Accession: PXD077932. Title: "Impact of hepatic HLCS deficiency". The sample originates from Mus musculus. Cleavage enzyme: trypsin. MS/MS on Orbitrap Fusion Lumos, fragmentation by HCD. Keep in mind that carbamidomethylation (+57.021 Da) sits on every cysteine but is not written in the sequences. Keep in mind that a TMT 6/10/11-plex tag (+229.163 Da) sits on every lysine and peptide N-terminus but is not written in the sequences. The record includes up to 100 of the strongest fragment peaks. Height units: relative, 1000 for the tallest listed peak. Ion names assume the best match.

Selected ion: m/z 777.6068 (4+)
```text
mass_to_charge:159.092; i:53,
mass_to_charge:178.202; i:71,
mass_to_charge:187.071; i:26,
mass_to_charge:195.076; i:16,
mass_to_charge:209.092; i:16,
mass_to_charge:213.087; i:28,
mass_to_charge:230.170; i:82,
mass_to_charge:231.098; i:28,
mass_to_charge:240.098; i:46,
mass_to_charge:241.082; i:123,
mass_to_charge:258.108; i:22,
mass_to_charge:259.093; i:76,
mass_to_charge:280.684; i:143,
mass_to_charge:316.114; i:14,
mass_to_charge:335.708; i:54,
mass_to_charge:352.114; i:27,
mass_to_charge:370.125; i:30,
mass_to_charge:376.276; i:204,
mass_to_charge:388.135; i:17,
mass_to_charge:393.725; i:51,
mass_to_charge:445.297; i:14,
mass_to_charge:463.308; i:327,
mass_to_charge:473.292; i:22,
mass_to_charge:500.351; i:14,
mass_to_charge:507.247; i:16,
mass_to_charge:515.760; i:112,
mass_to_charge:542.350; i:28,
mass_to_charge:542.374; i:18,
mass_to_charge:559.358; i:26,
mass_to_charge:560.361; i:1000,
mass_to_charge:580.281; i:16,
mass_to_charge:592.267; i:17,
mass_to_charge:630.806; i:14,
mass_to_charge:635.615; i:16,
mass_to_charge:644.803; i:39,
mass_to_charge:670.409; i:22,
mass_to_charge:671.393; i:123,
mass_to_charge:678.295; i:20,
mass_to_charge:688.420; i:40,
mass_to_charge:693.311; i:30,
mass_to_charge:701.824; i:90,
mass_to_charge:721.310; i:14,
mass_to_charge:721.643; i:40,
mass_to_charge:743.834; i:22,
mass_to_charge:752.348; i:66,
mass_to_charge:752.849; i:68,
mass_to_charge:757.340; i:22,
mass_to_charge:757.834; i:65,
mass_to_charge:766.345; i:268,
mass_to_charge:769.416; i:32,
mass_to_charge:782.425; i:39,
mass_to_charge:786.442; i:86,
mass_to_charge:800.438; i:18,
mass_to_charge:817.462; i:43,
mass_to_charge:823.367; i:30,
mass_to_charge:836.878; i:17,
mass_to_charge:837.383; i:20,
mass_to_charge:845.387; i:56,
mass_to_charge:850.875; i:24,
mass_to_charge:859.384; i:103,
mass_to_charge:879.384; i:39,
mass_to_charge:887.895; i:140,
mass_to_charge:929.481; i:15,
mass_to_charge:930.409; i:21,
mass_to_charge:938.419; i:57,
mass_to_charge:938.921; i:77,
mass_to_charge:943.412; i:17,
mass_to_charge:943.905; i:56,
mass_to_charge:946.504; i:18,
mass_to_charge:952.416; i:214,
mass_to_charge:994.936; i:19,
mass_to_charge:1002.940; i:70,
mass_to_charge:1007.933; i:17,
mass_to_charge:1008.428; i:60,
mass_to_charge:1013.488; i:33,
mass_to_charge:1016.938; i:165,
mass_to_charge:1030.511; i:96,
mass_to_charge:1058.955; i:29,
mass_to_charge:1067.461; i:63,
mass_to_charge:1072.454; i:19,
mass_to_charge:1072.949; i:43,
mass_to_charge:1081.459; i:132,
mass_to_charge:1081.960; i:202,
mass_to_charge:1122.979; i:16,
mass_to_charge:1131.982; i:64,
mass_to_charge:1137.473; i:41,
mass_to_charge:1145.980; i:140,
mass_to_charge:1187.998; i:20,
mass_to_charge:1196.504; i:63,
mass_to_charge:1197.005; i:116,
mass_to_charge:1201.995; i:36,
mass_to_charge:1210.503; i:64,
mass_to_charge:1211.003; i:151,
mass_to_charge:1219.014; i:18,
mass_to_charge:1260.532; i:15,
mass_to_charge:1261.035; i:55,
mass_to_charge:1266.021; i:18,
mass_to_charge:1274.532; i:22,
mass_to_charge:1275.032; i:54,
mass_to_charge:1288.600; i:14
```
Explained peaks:
mz,ion
376.276,y1 +K
463.308,y2 +S
560.361,y3 +P
280.684,y3++
688.420,y4 +Q
817.462,y5 +E
946.504,y6 +E
1219.014,y18++
542.374,b2 +RR
786.442,b4 +ED
393.725,b4++
1030.511,b6 +ED
515.760,b6++
580.281,b7++ +E
1288.600,b8 +E
644.803,b8++
701.824,b9++ +N
766.345,b10++ +E
859.384,b11++ +W
887.895,b12++ +G
592.267,b12+++
952.416,b13++ +E
1016.938,b14++ +E
678.295,b14+++
1081.459,b15++ +E
721.310,b15+++
1145.980,b16++ +E
1210.503,b17++ +E
1274.532,b18++ +Q
445.297,y2-H2O
542.350,y3-H2O
670.409,y4-H2O
671.393,y4-NH3
335.708,y4-H2O++
800.438,y5-NH3
929.481,y6-NH3
769.416,b4-NH3
1013.488,b6-NH3
507.247,b6-NH3++
693.311,b9-NH3++
757.340,b10-H2O++
757.834,b10-NH3++
850.875,b11-NH3++
879.384,b12-NH3++
943.412,b13-H2O++
943.905,b13-NH3++
1007.933,b14-H2O++
1008.428,b14-NH3++
1072.454,b15-H2O++
1072.949,b15-NH3++
1137.473,b16-NH3++
1201.995,b17-NH3++
1266.021,b18-NH3++
187.071,int. GE
231.098,int. EE-CO
240.098,int. EQ-H2O
241.082,int. EE-H2O
258.108,int. EQ
259.093,int. EE
316.114,int. GEE
370.125,int. EEE-H2O
388.135,int. EEE
159.092,Imm-W
230.170,cleaved tag
1081.960,b15++ isotope
1211.003,b17++ isotope
1275.032,b18++ isotope
Putative peptide: RREDEDEENEWGEEEEEQPSK - high
PTMs: only the fixed ones | Explained intensity: 81% | Backbone bonds with an ion: 18 of 20 | From protein: Spliceosome associated factor 3, U4/U6 recycling protein (Sart3, Q9JLI8) | Taxon: Mus musculus | Neutral mass: 3106.398 Da